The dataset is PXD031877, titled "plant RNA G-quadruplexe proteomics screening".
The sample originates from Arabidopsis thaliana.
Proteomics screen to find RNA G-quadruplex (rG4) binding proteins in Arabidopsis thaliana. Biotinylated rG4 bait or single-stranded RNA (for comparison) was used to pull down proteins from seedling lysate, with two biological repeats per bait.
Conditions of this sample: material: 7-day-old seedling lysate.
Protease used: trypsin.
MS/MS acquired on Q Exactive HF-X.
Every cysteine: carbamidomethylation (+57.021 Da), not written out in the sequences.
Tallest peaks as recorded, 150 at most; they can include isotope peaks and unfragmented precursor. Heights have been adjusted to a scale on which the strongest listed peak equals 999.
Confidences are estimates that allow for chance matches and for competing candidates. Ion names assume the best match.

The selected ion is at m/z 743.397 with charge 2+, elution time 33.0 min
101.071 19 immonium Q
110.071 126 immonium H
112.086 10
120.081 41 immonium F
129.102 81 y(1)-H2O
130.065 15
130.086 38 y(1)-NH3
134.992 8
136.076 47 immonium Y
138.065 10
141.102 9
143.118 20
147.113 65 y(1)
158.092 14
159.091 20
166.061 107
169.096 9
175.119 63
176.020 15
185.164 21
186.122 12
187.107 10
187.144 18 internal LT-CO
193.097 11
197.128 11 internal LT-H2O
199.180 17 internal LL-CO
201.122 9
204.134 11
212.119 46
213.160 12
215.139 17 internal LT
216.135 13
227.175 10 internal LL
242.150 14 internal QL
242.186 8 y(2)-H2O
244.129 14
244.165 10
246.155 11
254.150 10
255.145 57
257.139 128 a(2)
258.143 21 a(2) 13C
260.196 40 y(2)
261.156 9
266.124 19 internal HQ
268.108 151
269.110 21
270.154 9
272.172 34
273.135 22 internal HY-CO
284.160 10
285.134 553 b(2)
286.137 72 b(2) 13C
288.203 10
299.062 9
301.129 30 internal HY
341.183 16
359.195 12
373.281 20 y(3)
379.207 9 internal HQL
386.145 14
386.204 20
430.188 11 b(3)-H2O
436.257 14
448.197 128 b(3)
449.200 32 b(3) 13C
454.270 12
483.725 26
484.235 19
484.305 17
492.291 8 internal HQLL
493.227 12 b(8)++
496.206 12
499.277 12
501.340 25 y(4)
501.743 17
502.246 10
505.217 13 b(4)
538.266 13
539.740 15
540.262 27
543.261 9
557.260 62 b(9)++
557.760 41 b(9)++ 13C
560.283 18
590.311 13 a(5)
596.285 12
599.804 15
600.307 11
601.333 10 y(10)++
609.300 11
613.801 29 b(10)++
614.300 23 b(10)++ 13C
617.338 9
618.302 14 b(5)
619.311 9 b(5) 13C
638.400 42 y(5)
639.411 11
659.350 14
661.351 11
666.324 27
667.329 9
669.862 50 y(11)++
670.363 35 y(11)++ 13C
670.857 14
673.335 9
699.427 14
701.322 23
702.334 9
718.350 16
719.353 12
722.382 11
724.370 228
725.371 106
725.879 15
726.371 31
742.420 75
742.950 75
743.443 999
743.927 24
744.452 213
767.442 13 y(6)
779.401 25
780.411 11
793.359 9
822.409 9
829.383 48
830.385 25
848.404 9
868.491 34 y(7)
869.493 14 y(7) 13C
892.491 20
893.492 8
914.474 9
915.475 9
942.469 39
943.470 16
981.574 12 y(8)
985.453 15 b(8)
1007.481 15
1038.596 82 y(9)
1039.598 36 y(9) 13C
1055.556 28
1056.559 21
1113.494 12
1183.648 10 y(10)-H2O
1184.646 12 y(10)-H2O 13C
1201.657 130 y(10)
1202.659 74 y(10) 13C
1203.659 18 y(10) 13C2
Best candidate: FHYGLTEHQLLK [0.99]
Molecular formula: C70H104N18O18
Explained intensity: 42%
Bonds covered: 11 of 11
Protein match: Small ribosomal subunit protein uS4c (rps4, P56799)
Position in protein: 56-67
Protein's organism: Arabidopsis thaliana
Precursor neutral mass: 1484.779 Da